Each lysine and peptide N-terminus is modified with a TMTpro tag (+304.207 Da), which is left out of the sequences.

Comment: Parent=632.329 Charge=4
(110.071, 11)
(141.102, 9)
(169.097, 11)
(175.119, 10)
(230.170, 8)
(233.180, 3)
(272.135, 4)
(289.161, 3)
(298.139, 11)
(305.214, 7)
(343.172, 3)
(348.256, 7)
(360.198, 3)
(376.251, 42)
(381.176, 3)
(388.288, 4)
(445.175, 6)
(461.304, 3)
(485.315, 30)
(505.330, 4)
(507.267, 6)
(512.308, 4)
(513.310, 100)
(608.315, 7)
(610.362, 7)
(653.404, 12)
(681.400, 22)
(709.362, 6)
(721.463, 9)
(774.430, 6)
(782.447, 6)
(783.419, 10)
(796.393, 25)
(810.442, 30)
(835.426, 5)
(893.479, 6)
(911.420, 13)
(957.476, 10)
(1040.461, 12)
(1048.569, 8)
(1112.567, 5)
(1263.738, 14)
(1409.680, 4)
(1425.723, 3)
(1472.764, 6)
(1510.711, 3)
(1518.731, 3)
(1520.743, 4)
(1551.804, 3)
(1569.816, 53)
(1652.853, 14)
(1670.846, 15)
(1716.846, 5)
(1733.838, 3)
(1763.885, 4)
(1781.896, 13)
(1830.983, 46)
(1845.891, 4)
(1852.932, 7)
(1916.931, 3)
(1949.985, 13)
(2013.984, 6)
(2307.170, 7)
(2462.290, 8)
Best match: AHPAEM[Oxidation]PKEDSTTFANR, secure
PTMs: oxidation on M6 | Elemental formula: C96[13C]14H174N26[15N]4O35S | Intensity explained: 75% | Backbone bonds with an ion: 16 of 16 | Protein match: LIM domain only 7 (Lmo7, A0AAQ4VMW3) | Position in protein: 783-799 | Taxon: Mus musculus | Measured neutral mass: 2525.287 Da | Order taken from the database: none
Matched peaks:
110.071 → immonium H
141.102 → int(PA-28)
169.097 → int(PA)
175.119 → y1
272.135 → y2-17
289.161 → y2
298.139 → int(PAE)
305.214 → whole tag
343.172 → y3-17
348.256 → a1
360.198 → y3
376.251 → b1
445.175 → int(PAEM[Oxidation])
485.315 → a2
507.267 → y4
513.310 → b2
608.315 → y5
610.362 → b3
653.404 → a4
681.400 → b4
709.362 → y6
774.430 → int(PKED)
782.447 → a5
796.393 → y7
810.442 → b5
893.479 → b6-64
911.420 → y8
957.476 → b6
1040.461 → y9
1472.764 → y10
1551.804 → y11-18
1569.816 → y11
1652.853 → y12-64
1716.846 → y12
1781.896 → y13-64
1845.891 → y13
1852.932 → y14-64
1916.931 → y14
1949.985 → y15-64
2013.984 → y15

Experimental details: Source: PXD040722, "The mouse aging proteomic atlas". Sample organism: Mus musculus. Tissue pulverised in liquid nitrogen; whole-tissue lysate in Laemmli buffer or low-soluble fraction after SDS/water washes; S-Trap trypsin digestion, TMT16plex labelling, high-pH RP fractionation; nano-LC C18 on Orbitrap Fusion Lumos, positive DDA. Experimental condition: strain: C57BL/6J; genotype: wild type; mixed in run: ages 6, 15, 24 and 30 months. The protease used was trypsin. The spectra were recorded on Orbitrap Fusion Lumos.